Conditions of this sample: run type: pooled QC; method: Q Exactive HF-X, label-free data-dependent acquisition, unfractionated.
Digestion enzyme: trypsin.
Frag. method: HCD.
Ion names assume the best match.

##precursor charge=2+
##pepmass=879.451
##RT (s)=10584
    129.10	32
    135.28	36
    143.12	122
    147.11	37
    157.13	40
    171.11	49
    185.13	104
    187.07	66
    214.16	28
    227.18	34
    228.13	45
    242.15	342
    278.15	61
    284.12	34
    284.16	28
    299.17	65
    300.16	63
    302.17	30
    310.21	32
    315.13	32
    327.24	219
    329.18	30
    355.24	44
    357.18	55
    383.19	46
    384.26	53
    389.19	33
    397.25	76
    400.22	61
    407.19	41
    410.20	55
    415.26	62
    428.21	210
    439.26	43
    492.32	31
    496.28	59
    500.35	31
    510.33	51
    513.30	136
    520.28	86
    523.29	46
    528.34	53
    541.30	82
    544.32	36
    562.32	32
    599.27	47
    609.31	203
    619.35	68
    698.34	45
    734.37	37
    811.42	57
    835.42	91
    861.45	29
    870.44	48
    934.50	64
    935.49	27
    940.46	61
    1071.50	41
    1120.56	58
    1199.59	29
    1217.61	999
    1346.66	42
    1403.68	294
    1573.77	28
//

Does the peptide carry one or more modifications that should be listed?
Nope.

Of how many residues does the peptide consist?
Residue count: 17.

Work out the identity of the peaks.
129.10 -> y1-18; 143.12 -> int(GI-28); 147.11 -> y1; 157.13 -> a2; 171.11 -> int(GI); 185.13 -> b2; 187.07 -> int(GE); 214.16 -> a3; 228.13 -> int(GIG); 242.15 -> b3; 278.15 -> y2; 284.12 -> int(GEP); 299.17 -> int(AGIG); 300.16 -> int(IGE); 327.24 -> a4; 355.24 -> b4; 357.18 -> int(GIGE); 383.19 -> int(PGEV); 389.19 -> y3-18; 407.19 -> y3; 513.30 -> a6; 520.28 -> y4; 523.29 -> b6-18; 541.30 -> b6; 599.27 -> int(PGEVTD); 609.31 -> y11^2; 619.35 -> y5; 734.37 -> y6; 835.42 -> y7; 870.44 -> p-18^2; 934.50 -> y8; 1120.56 -> y10; 1199.59 -> y11-18; 1217.61 -> y11; 1346.66 -> y12; 1403.68 -> y13; 1573.77 -> y15

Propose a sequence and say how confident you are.
IAGIGEPGEVTDVIEMK (very strong)

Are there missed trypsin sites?
Count: 0.

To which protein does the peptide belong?
Titin (TTN, Q8WZ42), residues 17427 to 17443.

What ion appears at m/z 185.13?
m/z 185.13 corresponds to b2, i.e. the first 2 residues (IA), charge 1+.